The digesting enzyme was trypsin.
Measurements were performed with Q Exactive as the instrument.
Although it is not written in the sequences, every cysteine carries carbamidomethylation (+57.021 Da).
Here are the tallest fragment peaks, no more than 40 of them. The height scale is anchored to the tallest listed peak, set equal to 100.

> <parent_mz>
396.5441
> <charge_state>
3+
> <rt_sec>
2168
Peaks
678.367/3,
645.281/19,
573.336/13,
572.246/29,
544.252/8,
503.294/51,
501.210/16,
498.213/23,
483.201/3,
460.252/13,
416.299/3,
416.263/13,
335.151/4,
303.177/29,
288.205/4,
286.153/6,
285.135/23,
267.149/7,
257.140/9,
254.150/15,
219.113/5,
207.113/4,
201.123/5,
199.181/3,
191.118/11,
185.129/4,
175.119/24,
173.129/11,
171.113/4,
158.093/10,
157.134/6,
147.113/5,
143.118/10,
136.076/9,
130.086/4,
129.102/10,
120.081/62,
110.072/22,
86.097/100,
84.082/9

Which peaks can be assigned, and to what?
  175.119 y1 +R
  303.177 y3 +GA
  416.263 y4 +L
  503.294 y5 +S
  285.135 b2 +HF
  501.210 b4 +SE
  572.246 b5 +A
  158.093 y1-NH3
  286.153 y3-NH3
  483.201 b4-H2O
  257.140 a2
  544.252 a5
  143.118 LG-CO internal
  157.134 AI-CO internal
  171.113 LG internal
  173.129 IS-CO internal
  185.129 AI internal
  201.123 IS internal
  86.097 imm L/I
  110.072 imm H
  120.081 imm F

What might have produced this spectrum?
HFSEAISLGAR 0.99